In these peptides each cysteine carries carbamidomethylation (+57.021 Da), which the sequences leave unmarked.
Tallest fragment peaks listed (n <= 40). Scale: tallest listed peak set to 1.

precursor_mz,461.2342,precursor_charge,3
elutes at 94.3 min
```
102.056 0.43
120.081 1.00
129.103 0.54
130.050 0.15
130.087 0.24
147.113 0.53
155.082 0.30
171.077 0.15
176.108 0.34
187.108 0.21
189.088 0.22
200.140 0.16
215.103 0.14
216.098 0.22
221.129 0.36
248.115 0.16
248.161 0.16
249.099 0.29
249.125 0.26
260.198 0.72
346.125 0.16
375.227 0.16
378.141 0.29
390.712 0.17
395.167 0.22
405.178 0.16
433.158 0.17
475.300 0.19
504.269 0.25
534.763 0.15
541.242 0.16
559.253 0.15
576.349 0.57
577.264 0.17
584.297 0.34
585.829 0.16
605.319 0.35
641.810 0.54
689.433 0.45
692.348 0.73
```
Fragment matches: 147.113 y1 +K, 260.198 y2 +L, 375.227 y3 +D, 504.269 y4 +E, 605.319 y5 +T, 692.348 y6 +S, 249.125 b2 +FT, 577.264 b6, 129.103 y1-18, 130.087 y1-17, 405.178 b4-18, 559.253 b6-18, 221.129 a2, 155.082 internal PG, 171.077 internal TS-18, 189.088 internal TS, 346.125 internal TED, 433.158 internal STED, 102.056 Imm-E, 120.081 Imm-F
Suggested sequence: FTSSPGLSTEDLK (confidence 0.99)
Mods: none; Calculated monoisotopic mass: 1380.6773 Da; Precursor error: +2.5 ppm; Matched intensity: 58%; Backbone bonds with an ion: 8 of 12; From protein: Peripheral plasma membrane protein CASK (CASK, O14936); Position in protein: 48-60; Taxon: Homo sapiens; Order not fixed by the main ion series: F1-T2, S3-G6
Looks chimeric with: QHEVEEATNILTATRK, 4+, precursor 460.75. Ions: 395.167 b3, 475.300 y4, 576.349 y5, 689.433 y6

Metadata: Sample origin: Homo sapiens. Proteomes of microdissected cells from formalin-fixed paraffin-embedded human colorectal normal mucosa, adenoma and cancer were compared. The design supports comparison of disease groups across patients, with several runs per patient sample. Experimental condition: material: colorectal tissue, microdissected cells (FFPE); clinical group: adenoma. Digest: trypsin. Fragmented by HCD.